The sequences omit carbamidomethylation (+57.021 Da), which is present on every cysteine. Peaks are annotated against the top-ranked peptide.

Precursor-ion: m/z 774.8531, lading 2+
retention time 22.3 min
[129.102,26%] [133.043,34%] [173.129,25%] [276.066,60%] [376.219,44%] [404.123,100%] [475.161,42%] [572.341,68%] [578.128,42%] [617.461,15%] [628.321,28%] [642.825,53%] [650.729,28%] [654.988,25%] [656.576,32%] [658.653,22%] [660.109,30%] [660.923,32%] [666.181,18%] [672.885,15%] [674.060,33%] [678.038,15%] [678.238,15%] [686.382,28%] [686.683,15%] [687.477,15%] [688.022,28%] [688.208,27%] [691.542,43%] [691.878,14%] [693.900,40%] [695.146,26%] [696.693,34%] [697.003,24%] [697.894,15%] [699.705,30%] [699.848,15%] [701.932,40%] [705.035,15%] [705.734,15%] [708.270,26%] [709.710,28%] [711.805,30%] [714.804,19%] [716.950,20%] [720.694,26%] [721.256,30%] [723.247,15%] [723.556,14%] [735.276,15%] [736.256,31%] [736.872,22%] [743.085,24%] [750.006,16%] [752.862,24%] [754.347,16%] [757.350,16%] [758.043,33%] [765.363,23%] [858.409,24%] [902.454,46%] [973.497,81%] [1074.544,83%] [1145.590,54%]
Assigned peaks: y1-H2O 129.102; a1 133.043; b2 276.066; y3 376.219; b3 404.123; b4 475.161; y5 572.341; y12-H2O++ 628.321; y6 686.382; y8 902.454; y9 973.497; y10 1074.544; y11 1145.590
Candidate: CDQATAESNPVTQK
Confidence in the match: secure
Modified residues: only the fixed ones | Calculated mass: 1547.6886 Da | Share of listed intensity explained: 36% | Bonds covered: 8 of 13 | Source protein: Zinc finger ZZ-type and EF-hand domain-containing protein 1 (ZZEF1, O43149) | Protein positions: 2553-2566 | Observed mass: 1547.692 Da | Residues the ladder does not order: C1-D2, E7-S8, P10-V11, T12-K14

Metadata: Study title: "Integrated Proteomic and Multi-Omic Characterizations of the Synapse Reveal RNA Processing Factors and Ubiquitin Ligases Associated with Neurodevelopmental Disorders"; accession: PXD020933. Species listed for the study: Homo sapiens and Mus musculus. Sample details: strain: hiPSC-derived induced neurons; material: induced neurons; time: 3 weeks; extract: postsynaptic density fraction. Proteins were cut into peptides with trypsin. Recorded with HCD fragmentation (instrument: Q Exactive).